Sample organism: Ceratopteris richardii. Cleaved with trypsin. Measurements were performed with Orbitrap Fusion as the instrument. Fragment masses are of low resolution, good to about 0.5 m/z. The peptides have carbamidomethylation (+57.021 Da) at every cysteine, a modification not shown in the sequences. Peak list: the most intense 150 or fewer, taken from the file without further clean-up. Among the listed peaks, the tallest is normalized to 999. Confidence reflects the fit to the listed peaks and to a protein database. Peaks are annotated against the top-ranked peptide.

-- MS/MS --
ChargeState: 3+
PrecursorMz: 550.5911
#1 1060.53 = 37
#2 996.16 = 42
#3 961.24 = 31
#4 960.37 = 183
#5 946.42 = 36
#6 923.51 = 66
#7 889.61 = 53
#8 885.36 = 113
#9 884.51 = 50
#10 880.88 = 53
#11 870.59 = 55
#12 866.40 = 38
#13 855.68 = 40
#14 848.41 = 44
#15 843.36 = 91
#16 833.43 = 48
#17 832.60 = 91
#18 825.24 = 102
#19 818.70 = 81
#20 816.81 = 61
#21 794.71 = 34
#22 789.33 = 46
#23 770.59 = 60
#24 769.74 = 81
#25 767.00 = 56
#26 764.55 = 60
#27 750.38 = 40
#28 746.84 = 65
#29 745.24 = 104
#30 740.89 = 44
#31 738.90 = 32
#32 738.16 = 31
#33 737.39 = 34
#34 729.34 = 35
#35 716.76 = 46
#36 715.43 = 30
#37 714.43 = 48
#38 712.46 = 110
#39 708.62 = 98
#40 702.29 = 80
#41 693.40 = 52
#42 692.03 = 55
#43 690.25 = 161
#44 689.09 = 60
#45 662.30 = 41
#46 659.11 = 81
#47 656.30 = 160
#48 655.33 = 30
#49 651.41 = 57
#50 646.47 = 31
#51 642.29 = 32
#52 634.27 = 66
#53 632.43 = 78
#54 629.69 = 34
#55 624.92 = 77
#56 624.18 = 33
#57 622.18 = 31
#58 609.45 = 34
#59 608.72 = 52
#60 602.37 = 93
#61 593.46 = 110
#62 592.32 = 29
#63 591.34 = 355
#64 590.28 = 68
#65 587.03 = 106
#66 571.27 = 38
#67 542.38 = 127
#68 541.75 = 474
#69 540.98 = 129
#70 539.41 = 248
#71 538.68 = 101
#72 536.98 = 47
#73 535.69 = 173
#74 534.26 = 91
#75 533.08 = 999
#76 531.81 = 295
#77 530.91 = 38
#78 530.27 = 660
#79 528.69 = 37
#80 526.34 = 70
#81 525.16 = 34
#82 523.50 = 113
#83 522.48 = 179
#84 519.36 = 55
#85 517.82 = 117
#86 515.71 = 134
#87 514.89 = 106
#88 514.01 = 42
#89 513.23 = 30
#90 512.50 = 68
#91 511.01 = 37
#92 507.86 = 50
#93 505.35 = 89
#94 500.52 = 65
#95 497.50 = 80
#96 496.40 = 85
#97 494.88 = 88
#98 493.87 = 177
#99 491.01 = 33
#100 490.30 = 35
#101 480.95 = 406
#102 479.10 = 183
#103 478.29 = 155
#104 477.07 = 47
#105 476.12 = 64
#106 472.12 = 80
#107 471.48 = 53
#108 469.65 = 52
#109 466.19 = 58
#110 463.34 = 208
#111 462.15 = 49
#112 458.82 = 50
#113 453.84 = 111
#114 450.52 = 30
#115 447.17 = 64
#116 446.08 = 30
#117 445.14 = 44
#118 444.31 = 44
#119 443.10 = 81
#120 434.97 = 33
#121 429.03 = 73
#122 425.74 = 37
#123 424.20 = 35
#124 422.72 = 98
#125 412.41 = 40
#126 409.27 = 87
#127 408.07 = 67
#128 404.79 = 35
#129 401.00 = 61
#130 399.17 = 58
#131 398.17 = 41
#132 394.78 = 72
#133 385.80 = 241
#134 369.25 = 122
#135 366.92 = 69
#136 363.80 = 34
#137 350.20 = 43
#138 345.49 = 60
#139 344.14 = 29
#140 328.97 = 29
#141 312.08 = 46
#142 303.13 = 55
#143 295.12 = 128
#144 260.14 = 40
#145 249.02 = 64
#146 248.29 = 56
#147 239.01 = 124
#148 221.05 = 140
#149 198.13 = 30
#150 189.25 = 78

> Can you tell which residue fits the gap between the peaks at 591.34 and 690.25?
The peaks are 98.91 apart, matching valine (V) with residue mass 99.07.

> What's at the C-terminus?
The residue is lysine (K).

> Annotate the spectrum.
478.29 is y4+, 591.34 is y5+, 690.25 is y6+, 960.37 is b8+, 480.95 is b8++, 530.27 is b9++, 587.03 is b10++, 961.24 is b8+ isotope

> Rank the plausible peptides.
SNQHMYAQVIDDTK
Match confidence: probable